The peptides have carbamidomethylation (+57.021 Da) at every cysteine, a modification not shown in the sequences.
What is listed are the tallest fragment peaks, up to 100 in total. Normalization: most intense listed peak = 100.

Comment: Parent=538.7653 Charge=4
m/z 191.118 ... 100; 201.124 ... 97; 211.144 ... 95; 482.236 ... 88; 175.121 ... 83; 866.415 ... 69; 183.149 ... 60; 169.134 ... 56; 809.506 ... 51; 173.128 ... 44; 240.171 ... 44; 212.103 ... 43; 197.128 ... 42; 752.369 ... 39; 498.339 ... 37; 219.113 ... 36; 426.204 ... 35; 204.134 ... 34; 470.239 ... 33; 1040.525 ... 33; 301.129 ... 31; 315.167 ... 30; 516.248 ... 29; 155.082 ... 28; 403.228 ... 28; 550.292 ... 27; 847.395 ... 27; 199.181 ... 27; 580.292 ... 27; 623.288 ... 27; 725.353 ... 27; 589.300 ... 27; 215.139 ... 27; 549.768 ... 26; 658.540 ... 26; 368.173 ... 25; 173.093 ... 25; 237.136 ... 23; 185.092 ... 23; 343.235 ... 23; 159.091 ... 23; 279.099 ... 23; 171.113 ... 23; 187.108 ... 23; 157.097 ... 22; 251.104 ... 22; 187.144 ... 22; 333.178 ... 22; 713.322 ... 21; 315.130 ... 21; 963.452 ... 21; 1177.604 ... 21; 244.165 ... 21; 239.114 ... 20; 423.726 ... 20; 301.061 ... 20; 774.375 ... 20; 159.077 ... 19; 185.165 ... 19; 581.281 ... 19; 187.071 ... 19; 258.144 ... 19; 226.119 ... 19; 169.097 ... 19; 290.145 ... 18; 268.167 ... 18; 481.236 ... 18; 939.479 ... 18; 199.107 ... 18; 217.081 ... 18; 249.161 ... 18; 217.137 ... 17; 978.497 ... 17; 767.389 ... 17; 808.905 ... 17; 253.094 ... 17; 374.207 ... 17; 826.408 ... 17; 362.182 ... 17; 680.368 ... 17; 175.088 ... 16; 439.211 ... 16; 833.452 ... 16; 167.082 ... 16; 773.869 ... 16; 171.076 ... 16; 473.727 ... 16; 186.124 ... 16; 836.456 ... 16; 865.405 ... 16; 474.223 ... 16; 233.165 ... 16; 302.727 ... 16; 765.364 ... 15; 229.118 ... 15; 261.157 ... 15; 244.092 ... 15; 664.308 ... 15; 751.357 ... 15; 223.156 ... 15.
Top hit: FATTDYLYHTLLDQHEGK, 99%
Elemental formula: C98H142N24O31
Monoisotopic mass: 2151.0273 Da
Mass error: +2.2 ppm
Backbone bonds with an ion: 11 of 17
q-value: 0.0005
Protein: Endoribonuclease dcr-1 (dcr-1, P34529)
Residues: 1425-1442
Peaks accounted for: 191.118 a2, 866.415 y14^2+, 219.113 b2, 204.134 y2, 470.239 y4, 1040.525 y9, 315.167 y3-H2O, 580.292 y5-H2O, 589.300 y10^2+, 187.108 y2-NH3, 333.178 y3, 713.322 y6, 1177.604 y10, 939.479 y8, 808.905 y13^2+, 826.408 y7, 186.124 y2-H2O

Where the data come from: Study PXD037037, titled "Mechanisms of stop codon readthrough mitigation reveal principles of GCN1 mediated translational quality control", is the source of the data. The study covers Caenorhabditis elegans and Homo sapiens. The proteins underwent trypsin digestion. Fragmentation: HCD; instrument: Q Exactive HF.